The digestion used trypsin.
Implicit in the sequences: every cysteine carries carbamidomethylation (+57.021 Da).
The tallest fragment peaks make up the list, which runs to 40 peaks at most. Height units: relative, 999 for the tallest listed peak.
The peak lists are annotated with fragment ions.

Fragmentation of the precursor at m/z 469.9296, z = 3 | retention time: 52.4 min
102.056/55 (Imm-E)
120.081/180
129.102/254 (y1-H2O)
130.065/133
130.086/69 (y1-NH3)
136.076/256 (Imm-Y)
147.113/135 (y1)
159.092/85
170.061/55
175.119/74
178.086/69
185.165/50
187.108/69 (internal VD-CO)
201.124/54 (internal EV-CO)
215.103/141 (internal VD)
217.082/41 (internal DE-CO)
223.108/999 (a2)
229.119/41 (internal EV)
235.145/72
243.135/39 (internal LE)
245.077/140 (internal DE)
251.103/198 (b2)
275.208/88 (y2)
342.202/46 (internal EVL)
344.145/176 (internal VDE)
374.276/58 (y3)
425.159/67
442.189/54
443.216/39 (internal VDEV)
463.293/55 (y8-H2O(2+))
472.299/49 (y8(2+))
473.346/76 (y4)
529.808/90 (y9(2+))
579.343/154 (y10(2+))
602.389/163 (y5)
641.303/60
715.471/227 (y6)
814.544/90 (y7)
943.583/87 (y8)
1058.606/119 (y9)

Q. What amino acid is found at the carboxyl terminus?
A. Lysine, symbol K.

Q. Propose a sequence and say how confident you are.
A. SYVDEVLEVVKK (confidence 0.99)

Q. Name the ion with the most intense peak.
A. For m/z 223.108, the assignment is a2: the first 2 residues (SY), charge 1+, minus CO.